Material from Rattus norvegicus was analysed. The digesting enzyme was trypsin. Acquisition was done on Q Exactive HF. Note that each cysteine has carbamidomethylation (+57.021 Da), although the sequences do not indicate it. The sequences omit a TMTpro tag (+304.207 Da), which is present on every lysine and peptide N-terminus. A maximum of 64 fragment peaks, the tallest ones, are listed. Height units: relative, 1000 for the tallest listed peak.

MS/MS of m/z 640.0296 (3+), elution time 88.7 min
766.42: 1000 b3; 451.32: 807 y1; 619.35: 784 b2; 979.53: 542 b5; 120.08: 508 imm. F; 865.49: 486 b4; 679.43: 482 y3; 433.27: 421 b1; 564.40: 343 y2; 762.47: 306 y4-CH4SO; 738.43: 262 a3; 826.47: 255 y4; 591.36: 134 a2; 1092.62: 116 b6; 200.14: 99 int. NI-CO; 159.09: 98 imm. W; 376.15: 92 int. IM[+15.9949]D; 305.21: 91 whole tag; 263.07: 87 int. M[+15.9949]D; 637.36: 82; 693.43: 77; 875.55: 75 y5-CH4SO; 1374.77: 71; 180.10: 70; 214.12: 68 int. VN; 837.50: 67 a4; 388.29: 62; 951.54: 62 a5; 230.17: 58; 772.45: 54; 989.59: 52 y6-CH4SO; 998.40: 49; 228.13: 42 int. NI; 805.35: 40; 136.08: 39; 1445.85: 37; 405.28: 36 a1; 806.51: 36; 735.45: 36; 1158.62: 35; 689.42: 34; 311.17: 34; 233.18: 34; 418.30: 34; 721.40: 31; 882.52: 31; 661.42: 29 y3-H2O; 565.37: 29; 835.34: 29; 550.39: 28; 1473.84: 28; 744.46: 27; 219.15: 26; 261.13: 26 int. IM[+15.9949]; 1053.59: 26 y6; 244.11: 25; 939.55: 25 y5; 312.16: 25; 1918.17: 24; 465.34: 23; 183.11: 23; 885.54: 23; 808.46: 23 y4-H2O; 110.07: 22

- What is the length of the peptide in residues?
  Peptide length = 10 residues.

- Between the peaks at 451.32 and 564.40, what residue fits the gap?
  The gap amounts to 113.08; the matching residue is leucine or isoleucine (L/I) at residue mass 113.08.

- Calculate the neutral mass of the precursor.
  That works out to 1917.067 Da: (m/z − 1.00728) × 3.

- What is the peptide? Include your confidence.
  QWFVNIM[+15.9949]DIK (prob. 99%)

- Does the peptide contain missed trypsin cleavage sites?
  None present.

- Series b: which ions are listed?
  b1, b2, b3, b4, b5 and b6.